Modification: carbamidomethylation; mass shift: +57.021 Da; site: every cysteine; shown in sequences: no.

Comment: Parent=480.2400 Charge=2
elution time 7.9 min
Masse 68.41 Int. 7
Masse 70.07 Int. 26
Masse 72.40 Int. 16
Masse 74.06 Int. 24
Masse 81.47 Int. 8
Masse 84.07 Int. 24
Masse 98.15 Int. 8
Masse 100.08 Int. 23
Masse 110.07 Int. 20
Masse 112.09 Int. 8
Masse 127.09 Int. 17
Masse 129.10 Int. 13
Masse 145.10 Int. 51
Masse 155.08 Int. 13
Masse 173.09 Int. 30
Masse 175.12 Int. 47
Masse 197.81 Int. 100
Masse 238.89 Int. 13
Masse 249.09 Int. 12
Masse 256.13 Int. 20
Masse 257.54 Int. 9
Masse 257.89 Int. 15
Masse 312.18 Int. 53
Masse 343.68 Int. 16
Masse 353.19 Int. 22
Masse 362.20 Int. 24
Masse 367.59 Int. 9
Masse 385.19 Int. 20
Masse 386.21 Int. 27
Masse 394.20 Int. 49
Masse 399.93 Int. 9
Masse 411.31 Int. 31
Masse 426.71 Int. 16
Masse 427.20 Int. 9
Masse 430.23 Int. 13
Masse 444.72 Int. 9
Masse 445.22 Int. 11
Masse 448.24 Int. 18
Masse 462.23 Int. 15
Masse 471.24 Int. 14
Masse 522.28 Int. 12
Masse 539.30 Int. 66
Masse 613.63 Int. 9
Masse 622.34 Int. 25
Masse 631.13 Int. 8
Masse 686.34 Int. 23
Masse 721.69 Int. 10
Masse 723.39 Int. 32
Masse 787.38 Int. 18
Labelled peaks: 175.12 (y1+ +R) | 312.18 (y2+ +H) | 539.30 (y4+ +QV) | 686.34 (y5+ +M[+15.9949]) | 343.68 (y5++) | 787.38 (y6+ +T) | 394.20 (y6++) | 444.72 (y7++ +T) | 173.09 (b2+ +AT) | 522.28 (y4-NH3+) | 362.20 (y6-CH4SO++) | 385.19 (y6-H2O++) | 155.08 (b2-H2O+) | 256.13 (b3-H2O+) | 145.10 (a2+) | 448.24 (parent-CH4SO++) | 471.24 (parent-H2O++) | 249.09 (int. TM[+15.9949]) | 74.06 (imm. T) | 110.07 (imm. H) | 112.09 (imm. R-NH3)
Best hit: ATTM[+15.9949]QVHR
ID confidence: very high
Lower-ranked matches: none close
PTMs: oxidation on M4; Calculated monoisotopic mass: 958.4654 Da; Matched intensity: 51%; Cleavages seen: 6 of 7; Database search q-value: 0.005; From protein: Epiplakin (Eppk1, Q8R0W0); Species: Mus musculus

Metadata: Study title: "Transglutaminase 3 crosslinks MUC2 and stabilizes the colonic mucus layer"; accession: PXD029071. Sample organism: Mus musculus. Recorded for this sample: strain: C57BL/6N; material: colonic mucus, MUC2 gel band; genotype: wild type. Protein digestion was performed with trypsin. MS instrument: Q Exactive HF.